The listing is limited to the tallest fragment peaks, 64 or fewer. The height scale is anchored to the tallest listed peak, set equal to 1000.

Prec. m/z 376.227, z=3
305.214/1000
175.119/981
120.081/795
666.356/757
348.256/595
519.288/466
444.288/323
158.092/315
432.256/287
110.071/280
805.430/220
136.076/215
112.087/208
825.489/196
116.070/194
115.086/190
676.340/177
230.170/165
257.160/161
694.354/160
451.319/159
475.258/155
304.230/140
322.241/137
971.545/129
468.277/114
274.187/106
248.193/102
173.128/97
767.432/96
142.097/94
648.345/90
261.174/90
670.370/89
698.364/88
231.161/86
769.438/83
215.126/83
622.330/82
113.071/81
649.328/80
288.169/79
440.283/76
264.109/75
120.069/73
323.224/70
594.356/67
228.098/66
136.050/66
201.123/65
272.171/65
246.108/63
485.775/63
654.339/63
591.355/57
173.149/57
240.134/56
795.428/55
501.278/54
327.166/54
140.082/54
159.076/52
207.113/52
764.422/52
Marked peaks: y1+ = 175.119, y2+ = 274.187, y4+ = 432.256, y5+ = 519.288, y6+ = 666.356, b1++ = 231.161, y1-NH3+ = 158.092, y2-NH3+ = 257.160, y5-H2O+ = 501.278, y6-H2O+ = 648.345, y6-NH3+ = 649.328, b2-NH3+ = 591.355, internal SGT-H2O = 228.098, internal SGT = 246.108, immonium R-NH3 = 112.087, immonium F = 120.081, whole tag = 305.214
First choice: (+304.21)-RFSGTVR [98%]
PTMs: a TMTpro tag on the N-terminus | Molecular formula: C43[13C]7H84N14[15N]2O13 | Intensity explained: 49% | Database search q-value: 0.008 | Order not fixed by the main ion series: G4-T5

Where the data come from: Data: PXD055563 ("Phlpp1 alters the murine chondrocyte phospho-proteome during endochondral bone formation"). Species of origin: Mus musculus. Enzyme: trypsin. These spectra were measured on Orbitrap Fusion Lumos.